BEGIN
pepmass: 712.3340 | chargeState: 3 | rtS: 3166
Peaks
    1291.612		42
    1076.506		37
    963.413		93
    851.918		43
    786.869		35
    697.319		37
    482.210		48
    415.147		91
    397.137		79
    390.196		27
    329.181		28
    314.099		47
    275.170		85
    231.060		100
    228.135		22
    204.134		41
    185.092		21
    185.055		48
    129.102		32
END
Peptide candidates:
- DDTTLNALNTLHESGYDAGK: 90%
PTMs: none
Calculated monoisotopic mass: 2133.9815 Da
Precursor error: -0.6 ppm
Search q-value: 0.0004
Order taken from the database: L5-T10, H12-E13, S14-Y16, G19-K20
Explained peaks:
* 129.102 = y1-H2O
* 204.134 = y2
* 228.135 = int LN
* 231.060 = b2
* 275.170 = y3
* 314.099 = b3-H2O
* 329.181 = int TLN
* 390.196 = y4
* 415.147 = b4-H2O
* 482.210 = y9++
* 697.319 = y7
* 786.869 = y15-NH3++
* 851.918 = y16++
* 963.413 = y9
* 1076.506 = y10

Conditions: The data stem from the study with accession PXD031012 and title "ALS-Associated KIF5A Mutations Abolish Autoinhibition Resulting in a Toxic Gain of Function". Species of origin: Homo sapiens. The study asks how ALS-linked KIF5A mutations causing exon 27 skipping alter the motor protein's function and interactions. V5-tagged wild-type KIF5A or the ALS mutant lacking exon 27 was expressed in a neuroblastoma cell line, immunoprecipitated, and its interacting proteins were identified by LC-MS/MS. Recorded for this sample: strain: SK-N-AS; material: cell lysate; genotype: V5-KIF5A wild type; treatment: anti-V5 immunoprecipitation; time: 24 h after transfection; extract: V5 immunoprecipitate eluate; method: nanoLC C18, positive mode, DDA, Q Exactive. The protease used was trypsin.